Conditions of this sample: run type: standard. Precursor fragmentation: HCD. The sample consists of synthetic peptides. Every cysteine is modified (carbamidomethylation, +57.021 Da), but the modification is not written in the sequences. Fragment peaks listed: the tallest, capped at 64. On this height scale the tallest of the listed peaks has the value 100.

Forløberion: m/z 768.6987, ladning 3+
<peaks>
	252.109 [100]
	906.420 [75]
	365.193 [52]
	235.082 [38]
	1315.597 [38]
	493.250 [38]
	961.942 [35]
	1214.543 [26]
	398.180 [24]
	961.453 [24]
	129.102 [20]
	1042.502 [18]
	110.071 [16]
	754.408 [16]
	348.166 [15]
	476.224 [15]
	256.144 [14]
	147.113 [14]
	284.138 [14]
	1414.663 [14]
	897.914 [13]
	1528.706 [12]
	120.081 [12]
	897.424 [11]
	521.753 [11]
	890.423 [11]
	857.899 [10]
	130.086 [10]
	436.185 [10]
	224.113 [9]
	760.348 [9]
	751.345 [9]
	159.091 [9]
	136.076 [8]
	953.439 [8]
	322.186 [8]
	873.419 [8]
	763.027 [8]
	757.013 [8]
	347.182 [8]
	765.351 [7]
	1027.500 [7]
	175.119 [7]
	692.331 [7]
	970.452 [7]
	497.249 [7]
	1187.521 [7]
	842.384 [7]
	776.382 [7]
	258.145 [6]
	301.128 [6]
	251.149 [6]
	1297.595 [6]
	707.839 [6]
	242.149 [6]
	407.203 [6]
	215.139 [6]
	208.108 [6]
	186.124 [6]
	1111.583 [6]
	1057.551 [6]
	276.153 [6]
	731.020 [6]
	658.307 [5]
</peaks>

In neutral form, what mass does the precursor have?
2303.074 Da. Working: subtract the proton mass 1.00728 from the m/z, then multiply by 3.

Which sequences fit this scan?
NHLQPWNVTGDSIRSYCEK
Reliability: 99%
Other possibilities: none found

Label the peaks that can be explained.
imm. H = 110.071; y1-18 = 129.102; y1-17 = 130.086; imm. Y = 136.076; y1 = 147.113; imm. W = 159.091; a2 = 224.113; b2-17 = 235.082; int(LQ) = 242.149; int(HL) = 251.149; b2 = 252.109; int(PW-28) = 256.144; y2-18 = 258.145; y2 = 276.153; int(PW) = 284.138; int(WN) = 301.128; b3-18 = 347.182; b3-17 = 348.166; b3 = 365.193; int(PWN) = 398.180; int(RSY) = 407.203; y3 = 436.185; b4-17 = 476.224; b4 = 493.250; int(PWNV) = 497.249; y8^2+ = 521.753; y11^2+ = 658.307; y12^2+ = 707.839; precursor-17^3+ = 763.027; b6 = 776.382; y6 = 842.384; y14^2+ = 857.899; b7 = 890.423; y15-18^2+ = 897.424; y15-17^2+ = 897.914; y15^2+ = 906.420; y16-18^2+ = 961.453; y16-17^2+ = 961.942; y16^2+ = 970.452; y8 = 1042.502; y10 = 1214.543; y11-18 = 1297.595; y11 = 1315.597; y12 = 1414.663; y13 = 1528.706

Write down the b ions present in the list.
b2, b3, b4, b6 and b7.

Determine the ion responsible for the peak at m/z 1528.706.
You are looking at y13 at m/z 1528.706, which corresponds to the last 13 residues (NVTGDSIRSYCEK), charge 1+.